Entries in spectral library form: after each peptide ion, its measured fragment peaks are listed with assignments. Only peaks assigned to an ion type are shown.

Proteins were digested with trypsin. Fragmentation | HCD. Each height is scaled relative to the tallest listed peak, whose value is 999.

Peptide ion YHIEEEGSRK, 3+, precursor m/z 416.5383
102.055 140 imm(E)
110.072 135 imm(H)
129.102 999 y1-H2O+
130.086 337 y1-NH3+
136.076 166 imm(Y)
147.113 429 y1+
279.653 53 y5-H2O++
301.128 181 b2+
362.184 79 y9+++
390.244 38 y3+
414.213 45 b3+
447.269 166 y4+
474.242 43 y8++
543.258 41 b4+
576.305 55 y5+
672.297 49 b5+
705.349 65 y6+
834.386 53 y7+
Probability: 0.99

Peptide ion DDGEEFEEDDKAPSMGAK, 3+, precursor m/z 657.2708
102.055 266 imm(E)
120.081 264 imm(F)
129.102 798 y1-H2O+
130.086 147 y1-NH3+
147.113 436 y1+
159.076 216 internal GE-CO
187.071 409 internal GE
203.066 762 a2+
218.149 144 y2+
231.061 999 b2+
275.171 268 y3+
288.082 439 b3+
316.114 170 internal GEE
399.110 104 b4-H2O+
406.211 138 y4+
417.125 106 b4+
452.729 109 y9++
510.241 103 y10++
565.757 106 y11-H2O++
574.768 263 y11++
590.294 923 y6+
630.280 138 y12-H2O++
639.279 326 y12++
661.334 492 y7+
712.821 832 y13++
768.338 407 y14-H2O++
777.342 703 y14++
789.425 212 y8+
833.355 118 y15-NH3++
870.369 524 y16++
904.445 187 y9+
1019.469 350 y10+
1148.523 205 y11+
1277.557 160 y12+
Probability: 0.99

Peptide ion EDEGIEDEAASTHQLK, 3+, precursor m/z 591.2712
101.071 163 imm(Q)
102.055 999 a1+
110.072 245 imm(H)
129.103 593 y1-H2O+
130.087 208 y1-NH3+
143.118 581 internal GI-CO
147.113 462 y1+
171.113 221 internal GI
187.071 621 internal EG
201.087 392 internal EA
215.140 174 internal IE-CO
217.082 413 a2+
227.066 944 b2-H2O+
243.133 146 internal IE
245.076 783 b2+
260.198 310 y2+
356.107 412 b3-H2O+
374.119 200 b3+
388.257 150 y3+
413.129 385 b4-H2O+
428.237 241 y8++
483.752 244 y9-H2O++
525.316 211 y4+
550.273 277 y10++
605.786 508 y11-H2O++
614.800 382 y11++
626.362 301 y5+
713.395 867 y6+
784.431 712 y7+
855.469 561 y8+
984.505 284 y9+
1099.535 363 y10+
1228.570 180 y11+
Probability: 0.99

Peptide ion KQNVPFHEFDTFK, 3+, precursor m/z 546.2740
101.071 68 imm(Q)
102.055 82 imm(E)
110.071 366 imm(H)
120.081 862 b2-H2O++
129.102 999 y1-H2O+
130.086 252 y1-NH3+
147.113 449 y1+
240.134 72 b2-NH3+
453.245 74 b4-NH3+
462.218 77 y7++
470.273 71 b4+
540.600 74 precursor-NH3+++
584.273 81 y9++
621.796 65 b10++
657.320 66 y5+
714.407 177 b6+
786.364 95 y6+
833.445 111 b7-H2O+
923.427 72 y7+
1167.537 88 y9+
Probability: 0.99